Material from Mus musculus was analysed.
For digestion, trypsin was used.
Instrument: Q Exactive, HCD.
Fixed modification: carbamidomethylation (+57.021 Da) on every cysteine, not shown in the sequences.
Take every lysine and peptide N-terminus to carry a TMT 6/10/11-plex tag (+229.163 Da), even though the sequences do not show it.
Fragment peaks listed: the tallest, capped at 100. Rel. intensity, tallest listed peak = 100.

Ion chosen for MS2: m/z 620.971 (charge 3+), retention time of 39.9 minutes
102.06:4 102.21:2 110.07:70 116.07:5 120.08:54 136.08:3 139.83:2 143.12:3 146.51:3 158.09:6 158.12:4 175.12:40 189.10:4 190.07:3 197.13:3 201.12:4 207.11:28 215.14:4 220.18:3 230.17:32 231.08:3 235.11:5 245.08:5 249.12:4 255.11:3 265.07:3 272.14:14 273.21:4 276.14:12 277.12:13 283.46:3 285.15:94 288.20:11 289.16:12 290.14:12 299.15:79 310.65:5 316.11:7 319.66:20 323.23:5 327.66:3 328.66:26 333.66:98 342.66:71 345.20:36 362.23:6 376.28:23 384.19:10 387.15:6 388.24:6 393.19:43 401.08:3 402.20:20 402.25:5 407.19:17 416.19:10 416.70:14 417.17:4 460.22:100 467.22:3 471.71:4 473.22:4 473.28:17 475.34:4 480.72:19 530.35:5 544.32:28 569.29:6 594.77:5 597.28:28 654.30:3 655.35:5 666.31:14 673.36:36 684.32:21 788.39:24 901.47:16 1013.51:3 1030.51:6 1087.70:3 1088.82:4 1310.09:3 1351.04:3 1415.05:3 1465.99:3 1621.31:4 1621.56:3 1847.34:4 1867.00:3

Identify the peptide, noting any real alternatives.
- DDHSFELDEAALNR, 99%

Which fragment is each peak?
175.12: y1; 289.16: y2; 402.25: y3; 473.28: y4; 544.32: y5; 673.36: y6; 788.39: y7; 901.47: y8; 1030.51: y9; 345.20: b1; 460.22: b2; 597.28: b3; 299.15: b3^2; 684.32: b4; 342.66: b4^2; 416.19: b5^2; 480.72: b6^2; 594.77: b8^2; 158.09: y1-NH3; 272.14: y2-NH3; 655.35: y6-H2O; 290.14: b3-H2O^2; 666.31: b4-H2O; 333.66: b4-H2O^2; 407.19: b5-H2O^2; 471.71: b6-H2O^2; 569.29: a3; 207.11: internal-SF-CO; 235.11: internal-SF; 245.08: internal-DE; 249.12: internal-FE-CO; 277.12: internal-FE; 316.11: internal-DEA; 387.15: internal-DEAA; 102.06: Imm-E; 110.07: Imm-H; 120.08: Imm-F; 230.17: whole tag

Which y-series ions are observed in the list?
y1, y2, y3, y4, y5, y6, y7, y8 and y9.

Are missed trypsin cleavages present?
No missed sites.